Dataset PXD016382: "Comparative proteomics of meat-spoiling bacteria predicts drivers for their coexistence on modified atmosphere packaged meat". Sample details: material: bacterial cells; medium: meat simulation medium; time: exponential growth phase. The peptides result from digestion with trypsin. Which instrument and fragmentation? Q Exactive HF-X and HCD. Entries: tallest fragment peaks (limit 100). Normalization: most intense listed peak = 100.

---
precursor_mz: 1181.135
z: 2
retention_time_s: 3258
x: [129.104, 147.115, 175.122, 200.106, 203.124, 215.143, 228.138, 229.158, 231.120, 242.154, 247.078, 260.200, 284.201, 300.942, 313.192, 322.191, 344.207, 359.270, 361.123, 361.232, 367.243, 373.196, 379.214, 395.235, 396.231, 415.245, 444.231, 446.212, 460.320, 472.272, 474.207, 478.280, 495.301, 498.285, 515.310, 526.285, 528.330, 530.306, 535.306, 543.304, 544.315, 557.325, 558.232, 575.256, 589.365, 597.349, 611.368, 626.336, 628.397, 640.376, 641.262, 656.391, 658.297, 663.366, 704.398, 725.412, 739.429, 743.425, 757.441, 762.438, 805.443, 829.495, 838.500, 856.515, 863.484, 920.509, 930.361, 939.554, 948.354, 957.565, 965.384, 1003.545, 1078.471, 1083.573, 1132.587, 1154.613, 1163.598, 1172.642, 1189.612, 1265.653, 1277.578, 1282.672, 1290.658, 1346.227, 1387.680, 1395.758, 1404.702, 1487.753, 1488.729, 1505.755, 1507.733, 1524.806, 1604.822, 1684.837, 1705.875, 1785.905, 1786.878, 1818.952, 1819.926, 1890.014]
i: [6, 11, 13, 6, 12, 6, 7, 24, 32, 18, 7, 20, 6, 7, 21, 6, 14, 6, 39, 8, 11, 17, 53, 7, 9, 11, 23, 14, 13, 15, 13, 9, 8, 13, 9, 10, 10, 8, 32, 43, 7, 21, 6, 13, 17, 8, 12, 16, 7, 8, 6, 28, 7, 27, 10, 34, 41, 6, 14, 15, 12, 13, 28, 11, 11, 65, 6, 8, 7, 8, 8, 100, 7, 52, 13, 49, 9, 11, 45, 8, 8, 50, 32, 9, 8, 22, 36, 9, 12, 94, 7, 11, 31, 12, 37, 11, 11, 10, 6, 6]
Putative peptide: VMLQALTVTNTGEPTTDETVLK (high)
Chemical formula: C101H173N25O37S | Intensity explained: 49% | Bond coverage: 19 of 21 | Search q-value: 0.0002 | Order not fixed by the main ion series: V1-M2, P14-T15
Fragment matches: {"y1": 147.115, "y2": 260.200, "y3": 359.270, "y4": 460.320, "y5": 589.365, "y6": 704.398, "y7": 805.443, "y9": 1003.545, "y10": 1132.587, "y11": 1189.612, "y12": 1290.658, "y13": 1404.702, "y14": 1505.755, "y15": 1604.822, "y16": 1705.875, "y17": 1818.952, "y18": 1890.014, "b2": 231.120, "b3": 344.207, "b5": 543.304, "b6": 656.391, "b7": 757.441, "b8": 856.515, "b9": 957.565, "b11": 1172.642, "y1-H2O": 129.104, "y13-NH3": 1387.680, "y14-H2O": 1487.753, "y14-NH3": 1488.729, "b7-H2O": 739.429, "b8-H2O": 838.500, "b9-H2O": 939.554, "a2": 203.124, "a5": 515.310, "a6": 628.397, "internal-QA": 200.106, "internal-LT": 215.143, "internal-LQ": 242.154, "internal-LQA": 313.192, "internal-MLQ": 373.196, "internal-MLQA": 444.231}